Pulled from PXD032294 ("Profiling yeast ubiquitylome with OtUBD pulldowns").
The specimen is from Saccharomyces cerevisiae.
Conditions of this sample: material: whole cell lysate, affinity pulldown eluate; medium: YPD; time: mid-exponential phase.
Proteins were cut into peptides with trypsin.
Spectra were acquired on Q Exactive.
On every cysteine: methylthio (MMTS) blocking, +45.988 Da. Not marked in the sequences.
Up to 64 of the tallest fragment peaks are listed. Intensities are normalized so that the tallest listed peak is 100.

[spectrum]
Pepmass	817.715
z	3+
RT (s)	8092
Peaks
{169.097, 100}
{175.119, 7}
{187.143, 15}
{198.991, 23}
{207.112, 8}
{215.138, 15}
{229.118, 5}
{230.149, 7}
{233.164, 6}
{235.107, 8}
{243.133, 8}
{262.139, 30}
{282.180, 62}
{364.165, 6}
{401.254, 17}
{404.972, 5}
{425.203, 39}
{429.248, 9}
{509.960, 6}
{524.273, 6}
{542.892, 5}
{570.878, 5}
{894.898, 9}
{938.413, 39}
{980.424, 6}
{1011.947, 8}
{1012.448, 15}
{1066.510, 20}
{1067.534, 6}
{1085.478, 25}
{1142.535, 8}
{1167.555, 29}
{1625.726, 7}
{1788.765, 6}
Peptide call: PALFSFYDDDITKNEGNVYDK
Conf.: confident, 99%
Molecular formula: C111H159N25O38; Calculated mass: 2450.1278 Da; Source protein: Protein NSG1 (NSG1, P38837); Species: Saccharomyces cerevisiae; Measured neutral mass: 2450.123 Da
Annotation: 262.139 -> y2, 425.203 -> y3, 524.273 -> y4, 938.413 -> y8, 1066.510 -> y9, 1167.555 -> y10, 1625.726 -> y14, 1788.765 -> y15, 894.898 -> y15++, 1011.947 -> y17++, 1085.478 -> y18++, 169.097 -> b2, 282.180 -> b3, 429.248 -> b4, 401.254 -> a4, 187.143 -> int. IT-CO, 207.112 -> int. FS-CO, 215.138 -> int. IT, 229.118 -> int. DI, 230.149 -> int. TK, 235.107 -> int. FS, 1012.448 -> y17++ isotope